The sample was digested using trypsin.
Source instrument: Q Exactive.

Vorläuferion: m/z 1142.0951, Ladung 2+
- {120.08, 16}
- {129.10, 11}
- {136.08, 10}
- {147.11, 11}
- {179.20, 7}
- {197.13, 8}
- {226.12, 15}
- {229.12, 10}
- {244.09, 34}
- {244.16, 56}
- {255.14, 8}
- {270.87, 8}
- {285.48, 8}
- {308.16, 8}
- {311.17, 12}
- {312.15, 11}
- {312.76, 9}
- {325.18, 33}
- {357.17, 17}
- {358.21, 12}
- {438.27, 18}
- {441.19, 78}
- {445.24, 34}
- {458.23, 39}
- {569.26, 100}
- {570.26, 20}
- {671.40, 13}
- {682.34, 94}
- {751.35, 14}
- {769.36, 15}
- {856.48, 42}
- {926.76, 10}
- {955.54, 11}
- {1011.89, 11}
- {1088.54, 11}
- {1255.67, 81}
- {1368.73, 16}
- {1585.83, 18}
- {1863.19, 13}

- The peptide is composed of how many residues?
  21 amino acid residues.

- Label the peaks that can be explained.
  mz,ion
147.11,y1 +K
244.16,y2 +P
358.21,y3 +N
445.24,y4 +S
671.40,y6 +LL
856.48,y8 +GQ
955.54,y9 +V
1255.67,y12 +GQD
1368.73,y13 +I
458.23,b4
129.10,y1-H2O
325.18,b3-H2O
441.19,b4-NH3
569.26,b5-NH3
682.34,b6-NH3
769.36,b7-NH3
229.12,LD internal
244.09,DQ internal
357.17,LDQ internal

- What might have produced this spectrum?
  QTLDQLSEIGQDVGQLLSNPK
Match confidence: 99%

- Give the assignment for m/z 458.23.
  The peak at m/z 458.23 is b4: the first 4 residues (QTLD), charge 1+.

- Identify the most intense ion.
  It is b5-NH3 at m/z 569.26: the first 5 residues (QTLDQ), charge 1+ after loss of ammonia.

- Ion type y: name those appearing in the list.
  y1, y2, y3, y4, y6, y8, y9, y12 and y13.